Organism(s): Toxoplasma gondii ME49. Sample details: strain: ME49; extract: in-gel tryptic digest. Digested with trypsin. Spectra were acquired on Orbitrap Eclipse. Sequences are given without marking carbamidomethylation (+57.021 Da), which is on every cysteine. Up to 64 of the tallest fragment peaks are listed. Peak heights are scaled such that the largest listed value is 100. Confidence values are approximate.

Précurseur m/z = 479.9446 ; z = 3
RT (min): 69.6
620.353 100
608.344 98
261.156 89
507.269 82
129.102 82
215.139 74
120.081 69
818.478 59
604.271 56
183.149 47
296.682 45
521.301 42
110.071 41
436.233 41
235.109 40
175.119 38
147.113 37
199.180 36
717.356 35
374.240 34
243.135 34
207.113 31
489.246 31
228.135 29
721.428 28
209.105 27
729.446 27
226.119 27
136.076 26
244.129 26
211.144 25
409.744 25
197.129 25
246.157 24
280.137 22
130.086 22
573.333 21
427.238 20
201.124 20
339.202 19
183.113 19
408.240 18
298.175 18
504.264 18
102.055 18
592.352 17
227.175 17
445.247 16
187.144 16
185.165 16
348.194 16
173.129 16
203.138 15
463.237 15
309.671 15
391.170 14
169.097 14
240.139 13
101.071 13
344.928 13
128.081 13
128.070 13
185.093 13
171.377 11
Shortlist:
1) VQAHALPLSFLNK, near certain
Chemical formula: C67H108N18O17; Monoisotopic mass: 1436.8140 Da; Precursor error: -1.4 ppm; Share of listed intensity explained: 57%; Bond coverage: 9 of 12; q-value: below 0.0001; Source protein: Uncharacterized protein (TGME49_214600, S8G4F0); Measured neutral mass: 1436.812 Da
Fragment assignments: 147.113 [y1], 261.156 [y2], 374.240 [y3], 608.344 [y5], 721.428 [y6], 818.478 [y7], 409.744 [y7++], 228.135 [b2], 436.233 [b4], 507.269 [b5], 620.353 [b6], 129.102 [y1-H2O], 130.086 [y1-NH3], 244.129 [y2-NH3], 173.129 [int LS-CO], 183.113 [int LS-H2O], 183.149 [int LP-CO], 201.124 [int LS], 207.113 [int SF-CO], 209.105 [int AH], 211.144 [int LP], 235.109 [int SF], 298.175 [int PLS], 348.194 [int LSF], 445.247 [int PLSF], 101.071 [Imm-Q], 110.071 [Imm-H], 120.081 [Imm-F]